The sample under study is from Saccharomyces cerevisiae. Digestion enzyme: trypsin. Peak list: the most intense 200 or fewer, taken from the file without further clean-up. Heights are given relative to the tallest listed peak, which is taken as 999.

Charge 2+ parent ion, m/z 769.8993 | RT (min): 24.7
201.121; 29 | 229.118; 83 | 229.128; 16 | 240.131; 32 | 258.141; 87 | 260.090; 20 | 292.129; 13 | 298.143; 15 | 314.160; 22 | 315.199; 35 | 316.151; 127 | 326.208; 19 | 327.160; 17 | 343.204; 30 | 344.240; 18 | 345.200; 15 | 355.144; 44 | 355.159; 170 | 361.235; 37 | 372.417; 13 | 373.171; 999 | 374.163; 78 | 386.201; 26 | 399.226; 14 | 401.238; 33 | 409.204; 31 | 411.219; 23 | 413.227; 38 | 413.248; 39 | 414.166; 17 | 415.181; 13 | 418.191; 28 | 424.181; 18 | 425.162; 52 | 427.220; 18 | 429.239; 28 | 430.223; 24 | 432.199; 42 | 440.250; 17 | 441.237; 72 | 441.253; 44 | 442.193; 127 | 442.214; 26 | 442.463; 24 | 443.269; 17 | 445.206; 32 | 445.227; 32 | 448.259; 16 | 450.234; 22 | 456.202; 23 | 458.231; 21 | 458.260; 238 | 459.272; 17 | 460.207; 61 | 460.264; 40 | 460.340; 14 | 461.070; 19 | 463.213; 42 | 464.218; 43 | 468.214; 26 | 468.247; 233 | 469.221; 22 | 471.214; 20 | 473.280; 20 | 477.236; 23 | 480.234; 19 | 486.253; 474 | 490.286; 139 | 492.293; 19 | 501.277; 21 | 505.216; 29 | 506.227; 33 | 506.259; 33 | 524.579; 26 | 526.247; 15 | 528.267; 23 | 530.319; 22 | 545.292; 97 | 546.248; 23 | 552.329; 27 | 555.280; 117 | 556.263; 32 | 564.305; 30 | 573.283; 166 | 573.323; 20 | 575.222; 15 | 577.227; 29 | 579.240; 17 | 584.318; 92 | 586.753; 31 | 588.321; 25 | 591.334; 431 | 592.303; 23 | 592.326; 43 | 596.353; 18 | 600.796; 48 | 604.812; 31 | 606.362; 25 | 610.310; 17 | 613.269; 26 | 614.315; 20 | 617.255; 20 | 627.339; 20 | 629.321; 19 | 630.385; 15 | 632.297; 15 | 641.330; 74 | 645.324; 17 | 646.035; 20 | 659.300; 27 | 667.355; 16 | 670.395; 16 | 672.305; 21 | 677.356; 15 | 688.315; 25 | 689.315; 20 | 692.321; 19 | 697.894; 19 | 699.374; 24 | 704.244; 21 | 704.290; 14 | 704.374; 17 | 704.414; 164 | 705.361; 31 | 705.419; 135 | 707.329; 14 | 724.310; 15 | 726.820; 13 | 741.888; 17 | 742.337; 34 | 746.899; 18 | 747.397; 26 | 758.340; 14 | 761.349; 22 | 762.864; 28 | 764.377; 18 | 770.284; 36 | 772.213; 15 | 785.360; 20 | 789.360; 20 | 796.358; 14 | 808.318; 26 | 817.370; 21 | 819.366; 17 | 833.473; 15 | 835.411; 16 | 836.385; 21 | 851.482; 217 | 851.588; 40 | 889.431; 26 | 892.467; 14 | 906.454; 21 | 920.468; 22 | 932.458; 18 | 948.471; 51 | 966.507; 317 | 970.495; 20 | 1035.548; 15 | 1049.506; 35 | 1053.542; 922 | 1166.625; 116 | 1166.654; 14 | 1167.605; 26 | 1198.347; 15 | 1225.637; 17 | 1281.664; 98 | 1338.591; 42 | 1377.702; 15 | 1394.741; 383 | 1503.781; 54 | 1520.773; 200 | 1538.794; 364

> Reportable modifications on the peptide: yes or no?
Modifications to report: none.

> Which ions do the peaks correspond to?
490.286	y4
591.334	y5 +T
704.414	y6 +L
851.482	y7 +F
966.507	y8 +D
1053.542	y9 +S
1166.625	y10 +I
1281.664	y11 +D
641.330	y11^2
1394.741	y12 +I
258.141	b3 +GSI
373.171	b4 +D
486.253	b5 +I
573.283	b6 +S
688.315	b7 +D
948.471	b9 +FL
1049.506	b10 +T
573.323	y5-18
833.473	y7-18
1035.548	y9-18
1377.702	y12-17
240.131	b3-18
355.159	b4-18
468.247	b5-18
555.280	b6-18
817.370	b8-18
458.260	a5
545.292	a6
920.468	a9
1538.794	parent
201.121	int SI
229.118	int ID
316.151	int SID
445.227	int LTET
463.213	int ISDF
477.236	int DFLT
689.315	b7 13C
705.419	y6 13C

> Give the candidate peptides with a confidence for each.
GSIDISDFLTETIK
Match probability: 99%
Competing matches: nothing close